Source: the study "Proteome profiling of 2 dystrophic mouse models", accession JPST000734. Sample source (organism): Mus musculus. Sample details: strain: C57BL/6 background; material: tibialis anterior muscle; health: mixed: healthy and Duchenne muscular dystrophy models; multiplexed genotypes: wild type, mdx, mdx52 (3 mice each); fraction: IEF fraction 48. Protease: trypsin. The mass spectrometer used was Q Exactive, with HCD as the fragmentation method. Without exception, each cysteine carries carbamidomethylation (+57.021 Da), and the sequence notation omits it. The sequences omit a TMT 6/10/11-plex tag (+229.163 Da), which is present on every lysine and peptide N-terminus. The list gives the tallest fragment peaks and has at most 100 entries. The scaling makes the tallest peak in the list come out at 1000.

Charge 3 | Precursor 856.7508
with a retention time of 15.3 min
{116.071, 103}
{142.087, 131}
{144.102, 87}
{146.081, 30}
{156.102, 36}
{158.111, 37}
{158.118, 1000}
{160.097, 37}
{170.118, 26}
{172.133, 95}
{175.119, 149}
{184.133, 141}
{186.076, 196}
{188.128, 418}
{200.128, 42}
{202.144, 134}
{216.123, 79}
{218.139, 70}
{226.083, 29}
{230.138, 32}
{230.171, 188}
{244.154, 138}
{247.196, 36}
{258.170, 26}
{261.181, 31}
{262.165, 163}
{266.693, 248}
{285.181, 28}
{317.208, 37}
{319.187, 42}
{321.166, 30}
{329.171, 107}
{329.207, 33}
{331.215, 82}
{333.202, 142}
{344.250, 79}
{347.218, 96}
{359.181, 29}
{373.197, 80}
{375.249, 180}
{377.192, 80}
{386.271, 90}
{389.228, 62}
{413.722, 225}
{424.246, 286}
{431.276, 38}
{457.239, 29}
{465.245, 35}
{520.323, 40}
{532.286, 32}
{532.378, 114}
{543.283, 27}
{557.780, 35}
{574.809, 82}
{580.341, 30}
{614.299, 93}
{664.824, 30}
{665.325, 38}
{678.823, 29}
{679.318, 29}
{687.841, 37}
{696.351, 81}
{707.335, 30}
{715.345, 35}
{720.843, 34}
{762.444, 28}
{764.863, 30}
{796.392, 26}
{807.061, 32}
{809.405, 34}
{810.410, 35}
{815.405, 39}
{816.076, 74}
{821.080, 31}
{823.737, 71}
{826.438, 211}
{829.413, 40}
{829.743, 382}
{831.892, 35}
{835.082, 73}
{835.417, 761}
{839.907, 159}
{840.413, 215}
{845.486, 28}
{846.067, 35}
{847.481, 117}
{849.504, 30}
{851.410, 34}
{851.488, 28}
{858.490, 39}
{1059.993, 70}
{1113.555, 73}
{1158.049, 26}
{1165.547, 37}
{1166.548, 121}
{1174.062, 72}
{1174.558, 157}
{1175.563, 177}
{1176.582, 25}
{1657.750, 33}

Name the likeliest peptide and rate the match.
RM[+15.9949]QNDSAENETAEGEEKR (98%)

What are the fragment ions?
{"y1": 175.12, "intact tag": 230.17, "y2 2+": 266.69, "y3 2+": 331.22, "b1": 386.27, "y5 2+": 424.25, "y2": 532.38, "y8 2+": 574.81, "y16 3+": 679.32, "y10-NH3 2+": 687.84, "y10 2+": 696.35, "y12 2+": 796.39, "b5-CH4SO": 826.44, "precursor-CH4SO 3+": 835.42, "y13 2+": 839.91, "y13 2+ iso1": 840.41, "y5": 847.48, "b8-CH4SO": 1113.56}